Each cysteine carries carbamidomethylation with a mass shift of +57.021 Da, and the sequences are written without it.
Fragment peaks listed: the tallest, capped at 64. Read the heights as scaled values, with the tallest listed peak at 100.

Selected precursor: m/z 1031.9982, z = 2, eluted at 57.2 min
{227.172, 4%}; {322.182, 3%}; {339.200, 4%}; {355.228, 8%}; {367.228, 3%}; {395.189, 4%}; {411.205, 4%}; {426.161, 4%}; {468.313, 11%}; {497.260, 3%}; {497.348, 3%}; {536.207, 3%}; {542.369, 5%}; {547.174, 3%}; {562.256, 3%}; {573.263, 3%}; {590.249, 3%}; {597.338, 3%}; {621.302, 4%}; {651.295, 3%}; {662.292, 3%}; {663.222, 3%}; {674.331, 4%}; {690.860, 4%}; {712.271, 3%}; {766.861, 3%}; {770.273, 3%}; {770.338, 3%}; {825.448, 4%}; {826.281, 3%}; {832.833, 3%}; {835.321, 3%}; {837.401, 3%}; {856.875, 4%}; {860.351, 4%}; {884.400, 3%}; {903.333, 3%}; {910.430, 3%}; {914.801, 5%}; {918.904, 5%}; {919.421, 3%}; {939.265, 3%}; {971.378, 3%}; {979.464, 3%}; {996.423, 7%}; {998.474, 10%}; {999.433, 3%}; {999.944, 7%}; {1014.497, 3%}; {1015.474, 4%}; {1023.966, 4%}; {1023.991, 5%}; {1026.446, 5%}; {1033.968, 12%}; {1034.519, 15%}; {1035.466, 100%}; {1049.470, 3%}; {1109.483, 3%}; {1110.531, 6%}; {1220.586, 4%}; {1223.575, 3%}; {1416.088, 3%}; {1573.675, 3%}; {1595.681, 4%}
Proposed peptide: LLQLGQGDELCGQEEAFR
Estimated confidence: good
Modified residues: only the fixed ones
Mass error: +1.4 ppm
Explained intensity: 14%
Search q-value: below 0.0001
Ions assigned:
ion	m/z
b4	468.313
b3	355.228
y8	996.423
y16 2+	918.904
y14	1595.681
b2	227.172
b8	825.448
y5	651.295
y2	322.182
y9	1109.483

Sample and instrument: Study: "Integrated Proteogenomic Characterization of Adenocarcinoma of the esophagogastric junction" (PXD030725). Sample: Homo sapiens. Sample details: material: esophagogastric junction tissue. Protease used: trypsin. The experiment used autoflex as its mass spectrometer.